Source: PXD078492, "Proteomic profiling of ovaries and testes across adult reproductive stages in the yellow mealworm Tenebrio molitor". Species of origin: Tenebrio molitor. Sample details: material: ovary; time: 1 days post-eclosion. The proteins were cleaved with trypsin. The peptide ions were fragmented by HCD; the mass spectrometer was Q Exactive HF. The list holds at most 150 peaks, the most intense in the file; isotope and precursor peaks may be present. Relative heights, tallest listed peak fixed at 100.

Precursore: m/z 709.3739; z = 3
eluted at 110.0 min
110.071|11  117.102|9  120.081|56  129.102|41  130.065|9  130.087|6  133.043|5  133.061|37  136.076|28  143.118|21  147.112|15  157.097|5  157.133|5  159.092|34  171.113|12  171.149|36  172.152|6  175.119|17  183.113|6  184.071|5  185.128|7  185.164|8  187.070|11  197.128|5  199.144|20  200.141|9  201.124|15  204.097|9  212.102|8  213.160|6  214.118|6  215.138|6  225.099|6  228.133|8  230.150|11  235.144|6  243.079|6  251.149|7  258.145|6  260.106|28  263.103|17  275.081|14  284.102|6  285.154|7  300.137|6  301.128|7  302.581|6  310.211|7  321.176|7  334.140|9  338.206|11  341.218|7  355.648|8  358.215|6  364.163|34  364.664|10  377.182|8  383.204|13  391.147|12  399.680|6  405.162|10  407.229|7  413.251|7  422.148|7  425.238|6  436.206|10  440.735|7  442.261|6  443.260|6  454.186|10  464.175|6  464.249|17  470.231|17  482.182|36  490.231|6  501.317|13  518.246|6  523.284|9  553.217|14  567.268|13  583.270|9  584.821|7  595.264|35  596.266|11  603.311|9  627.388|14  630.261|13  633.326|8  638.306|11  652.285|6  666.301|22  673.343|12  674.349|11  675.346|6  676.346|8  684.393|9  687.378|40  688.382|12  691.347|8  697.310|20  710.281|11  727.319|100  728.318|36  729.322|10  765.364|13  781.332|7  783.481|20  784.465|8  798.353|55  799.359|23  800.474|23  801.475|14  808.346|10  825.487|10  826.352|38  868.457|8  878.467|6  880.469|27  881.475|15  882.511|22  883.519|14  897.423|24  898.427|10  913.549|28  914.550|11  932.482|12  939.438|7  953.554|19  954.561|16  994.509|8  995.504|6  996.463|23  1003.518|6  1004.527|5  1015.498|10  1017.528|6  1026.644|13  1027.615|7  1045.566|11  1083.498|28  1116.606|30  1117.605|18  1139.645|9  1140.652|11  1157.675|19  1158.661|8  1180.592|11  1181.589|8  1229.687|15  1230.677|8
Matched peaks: {"133.06": "y1", "383.20": "y3", "470.23": "y4", "630.26": "y5", "727.32": "y6", "364.16": "y6 2+", "798.35": "y7", "399.68": "y7 2+", "897.42": "y8", "230.15": "b2", "443.26": "b4", "627.39": "b6", "783.48": "b8", "1045.57": "b10", "523.28": "b10 2+", "1116.61": "b11", "1229.69": "b12", "228.13": "y2-H2O", "355.65": "y6-NH3 2+", "781.33": "y7-NH3", "932.48": "b18-NH3 2+", "285.15": "internal-NVA", "334.14": "internal-FDA", "341.22": "internal-VALG", "413.25": "internal-KNVA", "482.18": "internal-PC(cam)SH", "595.26": "internal-PC(cam)SHI", "110.07": "imm(H)", "120.08": "imm(F)", "133.04": "imm(C(cam))", "364.66": "y6 2+ isotope", "596.27": "internal-PC(cam)SHI isotope", "728.32": "y6 isotope", "729.32": "y6 2nd isotope", "799.36": "y7 isotope", "898.43": "y8 isotope", "1117.61": "b11 isotope"}
Best candidate: TKNVALGVFDALVAPC(cam)SHIN 99%
Mods: carbamidomethylation on C16; Theoretical neutral mass: 2125.0990 Da; Precursor mass error: +0.4 ppm; Matched intensity: 35%; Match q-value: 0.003; Observed mass: 2125.100 Da; Residues the ladder does not order: T1-K2, N3-V4, A5-L6, G7-V8, F9-D10, H18-I19